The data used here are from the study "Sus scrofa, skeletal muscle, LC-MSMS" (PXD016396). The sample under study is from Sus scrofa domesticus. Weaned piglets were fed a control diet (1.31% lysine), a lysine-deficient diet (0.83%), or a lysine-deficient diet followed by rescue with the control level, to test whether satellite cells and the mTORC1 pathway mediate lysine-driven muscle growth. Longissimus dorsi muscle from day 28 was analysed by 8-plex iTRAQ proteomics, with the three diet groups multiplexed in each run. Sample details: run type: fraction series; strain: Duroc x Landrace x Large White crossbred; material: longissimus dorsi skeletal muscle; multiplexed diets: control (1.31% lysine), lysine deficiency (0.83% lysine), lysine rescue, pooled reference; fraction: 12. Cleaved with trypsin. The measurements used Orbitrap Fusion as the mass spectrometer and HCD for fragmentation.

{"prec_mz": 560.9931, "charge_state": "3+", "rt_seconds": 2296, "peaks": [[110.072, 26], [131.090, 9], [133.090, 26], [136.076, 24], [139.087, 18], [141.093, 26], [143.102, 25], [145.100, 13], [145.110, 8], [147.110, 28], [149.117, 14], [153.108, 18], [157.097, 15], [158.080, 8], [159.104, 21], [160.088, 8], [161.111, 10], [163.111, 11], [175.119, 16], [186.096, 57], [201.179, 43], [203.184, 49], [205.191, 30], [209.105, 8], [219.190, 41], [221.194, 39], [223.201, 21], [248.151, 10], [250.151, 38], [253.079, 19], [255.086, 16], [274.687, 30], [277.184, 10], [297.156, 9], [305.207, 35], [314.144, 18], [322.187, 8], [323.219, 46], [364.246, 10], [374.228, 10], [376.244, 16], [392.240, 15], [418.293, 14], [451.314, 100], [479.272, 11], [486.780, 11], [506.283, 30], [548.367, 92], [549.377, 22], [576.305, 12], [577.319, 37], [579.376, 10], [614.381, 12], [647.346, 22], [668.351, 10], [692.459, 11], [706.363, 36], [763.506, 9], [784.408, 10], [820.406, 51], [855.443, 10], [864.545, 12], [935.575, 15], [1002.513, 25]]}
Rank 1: [+304.2054]-SNAENISIPK[+304.2054] 99%
Modified residues: an iTRAQ 8-plex tag on the N-terminus and an iTRAQ 8-plex tag on K10
Molecular formula: C59[13C]14H125N19[15N]2O23
Theoretical neutral mass: 1679.9668 Da
Precursor mass error: -5.5 ppm
Matched intensity: 31%
Measured neutral mass: 1679.957 Da
What each peak is: 451.314: y1, 548.367: y2, 274.687: y2++, 392.240: b1, 506.283: b2, 577.319: b3, 706.363: b4, 820.406: b5, 1002.513: b7-H2O, 364.246: a1, 305.207: cleaved tag